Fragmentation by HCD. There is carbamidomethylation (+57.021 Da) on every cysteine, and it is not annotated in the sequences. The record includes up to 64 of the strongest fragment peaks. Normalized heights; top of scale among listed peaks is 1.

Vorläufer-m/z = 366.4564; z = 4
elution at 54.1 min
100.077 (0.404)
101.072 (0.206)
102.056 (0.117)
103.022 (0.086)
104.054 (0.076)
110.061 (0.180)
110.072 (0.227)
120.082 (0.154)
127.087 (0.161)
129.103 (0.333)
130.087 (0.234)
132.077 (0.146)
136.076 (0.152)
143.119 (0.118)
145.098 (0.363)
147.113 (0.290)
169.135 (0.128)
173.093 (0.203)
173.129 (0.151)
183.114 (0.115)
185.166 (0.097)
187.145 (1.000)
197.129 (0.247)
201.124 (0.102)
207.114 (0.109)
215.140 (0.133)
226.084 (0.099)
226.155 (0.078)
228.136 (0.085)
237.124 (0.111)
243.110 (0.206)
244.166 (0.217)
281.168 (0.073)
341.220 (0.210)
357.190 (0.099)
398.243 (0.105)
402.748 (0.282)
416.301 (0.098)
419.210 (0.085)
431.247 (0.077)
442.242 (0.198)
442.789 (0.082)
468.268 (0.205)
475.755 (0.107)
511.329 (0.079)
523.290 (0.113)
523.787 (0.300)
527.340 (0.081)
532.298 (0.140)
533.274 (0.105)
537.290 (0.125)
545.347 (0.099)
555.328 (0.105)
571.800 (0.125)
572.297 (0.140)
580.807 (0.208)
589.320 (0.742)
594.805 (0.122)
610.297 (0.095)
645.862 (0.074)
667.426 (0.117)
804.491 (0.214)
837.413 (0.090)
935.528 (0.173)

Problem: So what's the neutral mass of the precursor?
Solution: M = (m/z − 1.00728) × 4 = 1461.796 Da.

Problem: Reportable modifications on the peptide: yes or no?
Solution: None.

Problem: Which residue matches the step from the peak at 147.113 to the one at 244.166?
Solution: Measured gap 97.053 versus residue mass 97.053: a match to proline (P).

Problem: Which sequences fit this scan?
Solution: ATLNQMHRLGPPK
ID confidence: 0.99

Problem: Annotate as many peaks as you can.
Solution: 101.07 [Q immonium]; 104.05 [M immonium]; 110.07 [H immonium]; 129.10 [y1-18]; 130.09 [y1-17]; 145.10 [a2]; 147.11 [y1]; 173.09 [b2]; 226.16 [y2-18]; 244.17 [y2]; 341.22 [y3]; 398.24 [y4]; 402.75 [y7^2]; 468.27 [y8^2]; 511.33 [y5]; 523.79 [y9-17^2]; 532.30 [y9^2]; 580.81 [y10-17^2]; 589.32 [y10^2]; 645.86 [y11^2]; 667.43 [y6]; 804.49 [y7]; 935.53 [y8]

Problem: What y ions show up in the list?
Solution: y1, y2, y3, y4, y5, y6, y7, y8, y9, y10 and y11.

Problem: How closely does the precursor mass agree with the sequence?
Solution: We calculate m/z 366.4541, so the error is +6.2 ppm.

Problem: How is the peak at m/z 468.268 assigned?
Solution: m/z 468.268 is due to y8^2, that is, the last 8 residues (MHRLGPPK), charge 2+.

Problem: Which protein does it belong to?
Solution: Small ribosomal subunit protein uS12m (MRPS12, O15235), residues 31 to 43.